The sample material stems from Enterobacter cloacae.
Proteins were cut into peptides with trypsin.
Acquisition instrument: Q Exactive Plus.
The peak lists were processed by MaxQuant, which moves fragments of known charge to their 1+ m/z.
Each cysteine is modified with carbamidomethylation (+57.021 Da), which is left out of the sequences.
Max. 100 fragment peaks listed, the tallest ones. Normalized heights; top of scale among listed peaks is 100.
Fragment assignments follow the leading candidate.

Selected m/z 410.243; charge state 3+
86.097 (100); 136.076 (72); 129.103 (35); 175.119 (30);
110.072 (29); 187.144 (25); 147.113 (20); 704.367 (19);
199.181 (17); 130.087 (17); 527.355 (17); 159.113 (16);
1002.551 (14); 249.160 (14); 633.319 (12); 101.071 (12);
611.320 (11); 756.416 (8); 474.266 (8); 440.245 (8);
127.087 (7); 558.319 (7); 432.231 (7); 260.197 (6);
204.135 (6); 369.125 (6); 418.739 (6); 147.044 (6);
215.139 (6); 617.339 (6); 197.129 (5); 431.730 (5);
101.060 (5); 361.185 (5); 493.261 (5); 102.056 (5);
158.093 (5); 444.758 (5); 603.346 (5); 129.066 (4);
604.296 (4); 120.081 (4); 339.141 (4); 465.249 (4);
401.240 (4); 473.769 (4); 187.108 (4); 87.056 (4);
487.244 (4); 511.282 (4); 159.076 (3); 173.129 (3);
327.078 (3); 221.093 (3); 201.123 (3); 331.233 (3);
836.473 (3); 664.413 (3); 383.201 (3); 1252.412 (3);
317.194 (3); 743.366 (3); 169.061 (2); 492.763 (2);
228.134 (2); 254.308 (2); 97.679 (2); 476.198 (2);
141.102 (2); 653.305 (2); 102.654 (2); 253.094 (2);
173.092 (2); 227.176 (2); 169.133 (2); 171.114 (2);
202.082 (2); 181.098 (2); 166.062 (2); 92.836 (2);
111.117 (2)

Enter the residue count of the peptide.
11 residues long.

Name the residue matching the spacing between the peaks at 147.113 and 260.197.
gap=113.084; residue=leucine or isoleucine (L/I); residue mass=113.084

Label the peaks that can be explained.
86.097,Imm-L/I
87.056,Imm-N
110.072,Imm-H
129.103,y1-H2O
130.087,y1-NH3
147.113,y1
199.181,a2
227.176,b2
260.197,y2
331.233,y3
339.141,internal NSH
401.240,y7^2
444.758,y8^2
476.198,internal NSHH
493.261,y9-NH3^2
527.355,y5
558.319,y10^2
664.413,y6
1002.551,y9

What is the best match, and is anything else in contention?
LLNSHHPVALK (0.99)

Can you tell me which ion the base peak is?
The peak at m/z 86.097 is Imm-L/I: the immonium ion of leucine or isoleucine.

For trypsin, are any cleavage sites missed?
No missed sites.